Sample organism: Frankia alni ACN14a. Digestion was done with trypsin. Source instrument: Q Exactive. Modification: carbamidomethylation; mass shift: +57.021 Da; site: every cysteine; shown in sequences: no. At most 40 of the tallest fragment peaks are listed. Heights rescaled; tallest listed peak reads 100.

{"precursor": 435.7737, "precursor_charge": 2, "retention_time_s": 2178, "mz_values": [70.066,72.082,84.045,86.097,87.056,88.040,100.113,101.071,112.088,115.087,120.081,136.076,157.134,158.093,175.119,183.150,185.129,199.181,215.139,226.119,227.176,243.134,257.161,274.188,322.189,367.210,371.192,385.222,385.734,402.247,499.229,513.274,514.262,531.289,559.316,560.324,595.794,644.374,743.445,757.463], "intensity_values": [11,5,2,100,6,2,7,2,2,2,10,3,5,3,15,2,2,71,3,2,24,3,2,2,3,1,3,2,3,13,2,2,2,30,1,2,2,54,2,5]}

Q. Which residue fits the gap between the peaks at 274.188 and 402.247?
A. A difference of 128.059 is observed; it matches glutamine (Q), residue mass 128.059.

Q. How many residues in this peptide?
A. 7 residues in total.

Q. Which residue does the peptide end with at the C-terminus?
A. R, that is, arginine.

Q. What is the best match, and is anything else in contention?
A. LLIEQVR
Estimated confidence: very strong

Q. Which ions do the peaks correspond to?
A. {"175.12": "y1", "274.19": "y2", "402.25": "y3", "531.29": "y4", "644.37": "y5", "757.46": "y6", "227.18": "b2", "158.09": "y1-NH3", "257.16": "y2-NH3", "385.22": "y3-NH3", "513.27": "y4-H2O", "514.26": "y4-NH3", "199.18": "a2", "215.14": "int. IE-CO", "243.13": "int. IE", "371.19": "int. IEQ", "72.08": "imm V", "84.05": "imm E-H2O", "86.10": "imm L/I", "101.07": "imm Q", "112.09": "imm R-NH3"}

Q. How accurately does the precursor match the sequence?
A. Against the calculated m/z of 435.7740, the error is -0.7 ppm.

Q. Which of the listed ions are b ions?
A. b2.